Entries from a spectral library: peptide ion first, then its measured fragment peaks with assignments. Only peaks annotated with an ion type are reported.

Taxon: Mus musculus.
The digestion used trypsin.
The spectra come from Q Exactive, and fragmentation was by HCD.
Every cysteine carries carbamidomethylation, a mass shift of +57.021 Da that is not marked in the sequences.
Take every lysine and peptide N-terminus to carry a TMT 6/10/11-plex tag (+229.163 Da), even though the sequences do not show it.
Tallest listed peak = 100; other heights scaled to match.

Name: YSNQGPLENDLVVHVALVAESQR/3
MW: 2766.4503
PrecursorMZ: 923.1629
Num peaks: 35
110.072 100 H immonium
158.093 7 y1-NH3
171.113 8 internal VA
175.119 38 y1
183.150 18 internal PL-CO
209.140 28 internal VH-CO
211.145 8 internal PL
230.171 40 tag ion
237.135 40 internal VH
284.198 8 internal VAL
336.203 17 internal VVH
340.187 11 internal PLE
341.110 9 internal END-H2O
359.121 8 internal END
390.211 24 y3
393.235 13 b1
472.206 8 internal LEND
480.265 9 b2
519.254 7 y4
569.259 11 internal PLEND
590.291 19 y5
594.309 23 b3
689.359 20 y6
694.374 10 a4
722.368 38 b4
762.363 10 b5-NH3
779.390 54 b5
802.443 21 y7
873.480 66 y8
972.552 37 y9
989.526 18 b7
1109.607 32 y10
1208.677 17 y11
1307.750 7 y12
1347.639 15 b10
Confidence in the match: 0.99

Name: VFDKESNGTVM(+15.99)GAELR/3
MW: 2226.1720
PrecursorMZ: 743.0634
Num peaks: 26
112.087 5 R-NH3 immonium
158.092 13 y1-NH3
175.119 38 y1
230.170 100 tag ion
271.176 10 y2-NH3
288.203 70 y2
301.244 24 a1
329.238 27 b1
448.312 3 a2
474.799 4 b4++
476.307 8 b2
539.321 12 b5++
545.303 6 y5
582.837 5 b6++
591.334 47 b3
628.341 8 y6-CH4SO
639.858 7 b7++
668.367 6 b8++
709.886 7 b9-H2O++
718.893 13 b9++
721.731 32 parent-CH4SO+++
768.426 8 b10++
885.479 6 y9-CH4SO
999.522 4 y10-CH4SO
1086.549 7 y11-CH4SO
1215.598 4 y12-CH4SO
Confidence in the match: 0.99